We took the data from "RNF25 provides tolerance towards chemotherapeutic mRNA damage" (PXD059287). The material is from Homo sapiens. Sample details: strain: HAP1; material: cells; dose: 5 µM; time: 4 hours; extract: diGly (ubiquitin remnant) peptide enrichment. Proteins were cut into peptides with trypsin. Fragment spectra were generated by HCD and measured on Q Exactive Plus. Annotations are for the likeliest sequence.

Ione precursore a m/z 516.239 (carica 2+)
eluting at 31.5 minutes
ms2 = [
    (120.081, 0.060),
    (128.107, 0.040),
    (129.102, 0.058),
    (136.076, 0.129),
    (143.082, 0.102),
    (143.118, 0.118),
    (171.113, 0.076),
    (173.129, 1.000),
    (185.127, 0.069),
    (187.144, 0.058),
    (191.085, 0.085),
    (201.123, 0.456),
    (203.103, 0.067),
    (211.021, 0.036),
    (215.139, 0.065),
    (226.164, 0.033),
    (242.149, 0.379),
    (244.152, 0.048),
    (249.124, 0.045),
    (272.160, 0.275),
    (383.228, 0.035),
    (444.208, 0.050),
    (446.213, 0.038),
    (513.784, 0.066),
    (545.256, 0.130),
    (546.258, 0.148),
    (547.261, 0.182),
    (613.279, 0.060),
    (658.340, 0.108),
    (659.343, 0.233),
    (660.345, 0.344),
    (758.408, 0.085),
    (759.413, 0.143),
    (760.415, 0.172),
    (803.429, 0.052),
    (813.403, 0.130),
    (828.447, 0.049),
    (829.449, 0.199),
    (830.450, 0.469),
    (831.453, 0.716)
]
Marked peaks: 813.403: y7 | 191.085: a2 | 185.127: y1 | 613.279: y5 | 383.228: y3
Rank 1: SMSIDDTPR[Label:13C(6)15N(4)]
Confidence: tentative, 50%
Runners-up: something else, tentative, 50%